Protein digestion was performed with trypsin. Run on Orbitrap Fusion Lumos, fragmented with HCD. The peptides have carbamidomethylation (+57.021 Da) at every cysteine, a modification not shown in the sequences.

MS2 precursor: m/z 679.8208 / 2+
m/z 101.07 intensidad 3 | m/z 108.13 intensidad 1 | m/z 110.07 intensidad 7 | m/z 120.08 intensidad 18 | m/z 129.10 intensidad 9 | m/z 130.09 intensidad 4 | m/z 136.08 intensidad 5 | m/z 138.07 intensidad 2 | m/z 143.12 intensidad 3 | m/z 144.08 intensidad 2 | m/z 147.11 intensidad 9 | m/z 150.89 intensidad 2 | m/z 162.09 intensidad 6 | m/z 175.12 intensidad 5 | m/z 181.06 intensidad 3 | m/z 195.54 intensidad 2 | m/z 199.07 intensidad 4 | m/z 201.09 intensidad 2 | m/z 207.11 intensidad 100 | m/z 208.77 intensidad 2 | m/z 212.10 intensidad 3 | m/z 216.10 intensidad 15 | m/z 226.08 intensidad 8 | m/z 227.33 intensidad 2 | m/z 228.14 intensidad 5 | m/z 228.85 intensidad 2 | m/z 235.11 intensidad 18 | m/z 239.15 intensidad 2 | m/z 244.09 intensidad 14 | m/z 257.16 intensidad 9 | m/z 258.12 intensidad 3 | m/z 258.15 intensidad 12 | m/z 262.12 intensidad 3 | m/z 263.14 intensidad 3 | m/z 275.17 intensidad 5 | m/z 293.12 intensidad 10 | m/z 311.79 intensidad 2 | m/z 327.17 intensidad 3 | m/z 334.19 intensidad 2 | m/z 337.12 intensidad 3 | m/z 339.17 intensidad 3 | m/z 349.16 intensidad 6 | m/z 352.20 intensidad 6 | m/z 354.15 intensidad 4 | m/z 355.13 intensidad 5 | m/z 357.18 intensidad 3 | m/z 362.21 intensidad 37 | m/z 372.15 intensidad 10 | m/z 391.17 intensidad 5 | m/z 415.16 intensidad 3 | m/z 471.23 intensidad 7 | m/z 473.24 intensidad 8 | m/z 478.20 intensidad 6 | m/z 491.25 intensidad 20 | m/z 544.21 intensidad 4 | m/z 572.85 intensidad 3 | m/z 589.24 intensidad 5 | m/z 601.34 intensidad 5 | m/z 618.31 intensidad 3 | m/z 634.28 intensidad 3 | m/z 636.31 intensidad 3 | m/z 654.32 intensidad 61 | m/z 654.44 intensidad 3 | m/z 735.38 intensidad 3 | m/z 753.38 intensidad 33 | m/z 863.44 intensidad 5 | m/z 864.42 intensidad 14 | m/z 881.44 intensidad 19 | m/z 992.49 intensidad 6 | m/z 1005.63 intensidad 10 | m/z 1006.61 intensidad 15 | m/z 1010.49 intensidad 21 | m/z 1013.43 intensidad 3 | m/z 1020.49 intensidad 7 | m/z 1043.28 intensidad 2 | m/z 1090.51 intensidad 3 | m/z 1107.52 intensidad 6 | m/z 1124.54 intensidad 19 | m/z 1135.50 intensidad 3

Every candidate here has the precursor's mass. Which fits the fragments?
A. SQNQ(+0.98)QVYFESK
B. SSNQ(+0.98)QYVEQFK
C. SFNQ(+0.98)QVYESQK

It is C, SFNQ(+0.98)QVYESQK. b and y ions matched to peaks: 2 for A, 1 for B and 12 for C.

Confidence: confident
Assignments: 207.11: a2, 654.32: y5, 362.21: y3, 753.38: y6, 1010.49: y8, 491.25: y4, 1124.54: y9, 881.44: y7, 235.11: b2, 120.08: imm F, 216.10: int. SQ, 244.09: int. NQ(+0.98), 864.42: y7-NH3, 258.15: y2-NH3, 372.15: int. NQ(+0.98)Q, 293.12: int. YE, 129.10: y1-H2O, 257.16: y2-H2O, 147.11: y1, 473.24: y4-H2O, 349.16: b3, 478.20: b4, 275.17: y2, 228.14: int. QV, 136.08: imm Y, 863.44: y7-H2O, 391.17: int. FNQ(+0.98), 130.09: y1-NH3, 735.38: y6-H2O, 263.14: int. VY, 262.12: int. FN, 101.07: imm Q